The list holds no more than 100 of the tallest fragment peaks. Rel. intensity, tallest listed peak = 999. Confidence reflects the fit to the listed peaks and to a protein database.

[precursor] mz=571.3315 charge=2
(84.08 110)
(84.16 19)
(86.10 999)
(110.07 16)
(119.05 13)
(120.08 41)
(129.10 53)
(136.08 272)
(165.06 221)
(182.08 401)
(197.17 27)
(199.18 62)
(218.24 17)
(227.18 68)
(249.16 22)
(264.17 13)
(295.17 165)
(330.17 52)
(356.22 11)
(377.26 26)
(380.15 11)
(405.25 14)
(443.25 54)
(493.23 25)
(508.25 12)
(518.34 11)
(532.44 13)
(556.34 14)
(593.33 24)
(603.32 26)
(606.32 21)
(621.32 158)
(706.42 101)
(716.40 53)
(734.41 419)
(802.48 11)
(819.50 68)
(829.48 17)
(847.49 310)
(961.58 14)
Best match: KYSELIILY
Confidence in the match: confident
Elemental formula: C56H88N10O15
Calculated mass: 1140.6431 Da
Precursor mass error: +4.7 ppm
Explained intensity: 86%
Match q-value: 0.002
Source protein: Vam6/Vps39-like protein (VPS39, Q96JC1)
Residues: 501-509
Assigned peaks:
| m/z | ion |
|---|---|
| 84.08 | immonium K-NH3 |
| 86.10 | immonium L/I |
| 136.08 | immonium Y |
| 182.08 | y_1 |
| 199.18 | internal LI-CO |
| 227.18 | internal LI |
| 264.17 | a_2 |
| 295.17 | y_2 |
| 330.17 | internal SEL |
| 356.22 | internal ELI |
| 380.15 | internal YSE |
| 443.25 | internal SELI |
| 493.23 | internal YSEL |
| 593.33 | a_5 |
| 603.32 | b_5-H2O |
| 621.32 | b_5 |
| 706.42 | a_6 |
| 716.40 | b_6-H2O |
| 734.41 | b_6 |
| 819.50 | a_7 |
| 829.48 | b_7-H2O |
| 847.49 | b_7 |

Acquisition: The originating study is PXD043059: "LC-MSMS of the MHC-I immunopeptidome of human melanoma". The sample comes from Homo sapiens. Experimental condition: extract: MHC class I immunoprecipitated peptides. Protease treatment was omitted before the peptides were measured. MS used: orbitrap.